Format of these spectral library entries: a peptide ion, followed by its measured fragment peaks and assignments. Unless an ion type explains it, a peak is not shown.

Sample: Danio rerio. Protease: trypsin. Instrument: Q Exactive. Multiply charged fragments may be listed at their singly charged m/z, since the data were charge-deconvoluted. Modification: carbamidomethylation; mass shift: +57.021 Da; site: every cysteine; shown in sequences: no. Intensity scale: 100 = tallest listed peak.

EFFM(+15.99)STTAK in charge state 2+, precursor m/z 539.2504
102.055: 5 "a1"
104.053: 2 "immonium M"
120.081: 100 "immonium F"
129.102: 14 "y1-H2O"
130.087: 8 "y1-NH3"
147.113: 15 "y1"
200.139: 3 "y2-H2O"
218.150: 8 "y2"
235.074: 2 "M(+15.99)S internal"
249.123: 36 "a2"
259.106: 8 "b2-H2O"
277.117: 4 "b2"
295.109: 2 "FM(+15.99) internal"
319.198: 7 "y3"
369.196: 4 "y7-CH4SO^2+"
401.193: 5 "y7^2+"
406.175: 11 "b3-H2O"
420.245: 5 "y4"
489.264: 4 "y5-H2O"
507.276: 29 "y5"
590.311: 13 "y6-CH4SO"
654.311: 19 "y6"
737.378: 17 "y7-CH4SO"
801.379: 14 "y7"
Probability: 0.99

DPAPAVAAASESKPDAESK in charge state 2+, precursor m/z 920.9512
129.102: 7 "y1-H2O"
141.102: 4 "PA-CO internal"
147.112: 4 "y1"
169.097: 21 "PA internal"
185.092: 9 "a2"
213.087: 19 "b2"
216.134: 3 "y2-H2O"
234.144: 14 "y2"
240.135: 3 "APA internal"
266.113: 9 "b3-H2O"
268.165: 21 "PAV internal"
284.124: 25 "b3"
337.187: 5 "PAPA internal"
339.203: 13 "APAV internal"
345.178: 2 "y3-H2O"
381.177: 2 "b4"
410.240: 8 "PAVAA internal"
424.218: 2 "a5"
434.226: 8 "y4"
436.254: 5 "PAPAV internal"
452.216: 10 "b5"
481.276: 5 "PAVAAA internal"
523.283: 3 "a6"
551.280: 17 "b6"
622.318: 14 "b7"
628.295: 1 "y6-H2O"
693.355: 8 "b8"
764.387: 5 "b9"
774.390: 3 "y7"
854.424: 2 "y18-H2O^2+"
861.432: 10 "y8"
990.470: 8 "y9"
1077.501: 23 "y10"
1148.545: 26 "y11"
1219.577: 18 "y12"
1290.612: 44 "y13"
1389.657: 5 "b15-H2O"
1389.672: 8 "y14"
1460.699: 3 "y15"
1539.768: 7 "y16-H2O"
1557.774: 100 "y16"
1628.801: 11 "y17"
1725.865: 27 "y18"
Probability: 0.99

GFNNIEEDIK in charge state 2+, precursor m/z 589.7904
102.055: 7 "immonium E"
120.081: 100 "immonium F"
129.102: 32 "y1-H2O"
130.086: 27 "y1-NH3"
147.113: 48 "y1"
177.102: 89 "a2"
200.140: 8 "NI-CO internal"
201.123: 29 "DI-CO internal"
205.097: 18 "b2"
228.134: 12 "NI internal"
229.093: 14 "NN internal"
229.118: 12 "DI internal"
260.196: 44 "y2"
262.117: 5 "FN internal"
342.177: 5 "NNI internal"
356.108: 5 "EED-H2O internal"
374.120: 11 "EED internal"
375.223: 9 "y3"
416.156: 4 "b4-NH3"
487.202: 4 "IEED internal"
504.260: 21 "y4"
615.295: 13 "y5-H2O"
633.308: 45 "y5"
746.391: 17 "y6"
860.433: 12 "y7"
957.447: 8 "y8-NH3"
974.474: 23 "y8"
Probability: 0.99

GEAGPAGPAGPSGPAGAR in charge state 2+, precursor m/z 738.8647
127.086: 5 "GP-CO internal"
141.102: 7 "PA-CO internal"
155.081: 8 "GP internal"
159.076: 4 "a2"
169.097: 6 "PA internal"
175.119: 11 "y1"
185.092: 7 "PS internal"
187.071: 11 "b2"
226.118: 17 "AGP internal"
230.113: 8 "a3"
240.097: 3 "b3-H2O"
258.108: 6 "b3"
283.139: 3 "GPAG internal"
297.156: 5 "AGPA internal"
303.176: 5 "y3"
412.183: 3 "b5"
465.210: 4 "b6-H2O"
483.221: 5 "b6"
522.232: 8 "b7-H2O"
528.291: 6 "y6"
540.235: 3 "b7"
712.373: 26 "y8"
769.392: 37 "y9"
840.423: 3 "y10"
937.484: 100 "y11"
994.505: 70 "y12"
1065.544: 8 "y13"
1162.595: 68 "y14"
1219.616: 26 "y15"
Probability: 0.99